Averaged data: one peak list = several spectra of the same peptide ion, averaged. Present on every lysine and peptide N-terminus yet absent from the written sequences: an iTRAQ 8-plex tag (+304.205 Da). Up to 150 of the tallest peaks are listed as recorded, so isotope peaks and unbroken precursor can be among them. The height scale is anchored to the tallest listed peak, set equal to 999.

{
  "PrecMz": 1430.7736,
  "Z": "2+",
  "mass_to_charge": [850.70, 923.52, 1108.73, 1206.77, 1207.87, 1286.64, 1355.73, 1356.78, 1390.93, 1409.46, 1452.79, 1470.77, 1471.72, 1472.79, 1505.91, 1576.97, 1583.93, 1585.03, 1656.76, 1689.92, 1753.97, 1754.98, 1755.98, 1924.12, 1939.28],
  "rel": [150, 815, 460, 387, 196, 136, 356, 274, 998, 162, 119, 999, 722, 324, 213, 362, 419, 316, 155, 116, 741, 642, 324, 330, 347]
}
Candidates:
1. SGETEDTFIADLAVGLSTGQIK: 90%
PTMs: only the fixed ones; Theoretical neutral mass: 2859.5327 Da; Backbone bonds with an ion: 10 of 21; From protein: Bifunctional enolase 2/transcriptional activator (ENO2, P25696); Protein positions: 382-403
Ion assignments: 850.70 y_5, 923.52 b_6, 1206.77 y_9, 1207.87 y_9 13C, 1355.73 b_10, 1356.78 b_10 13C, 1390.93 y_11, 1452.79 b_11-H2O, 1470.77 b_11, 1471.72 b_11 13C, 1505.91 y_12, 1576.97 y_13, 1583.93 b_12, 1585.03 b_12 13C, 1689.92 y_14, 1753.97 b_14, 1754.98 b_14 13C, 1924.12 b_16

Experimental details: Organism: Arabidopsis thaliana. The technique used to fragment the peptides was CID. Fragment m/z values are accurate only to about 0.5.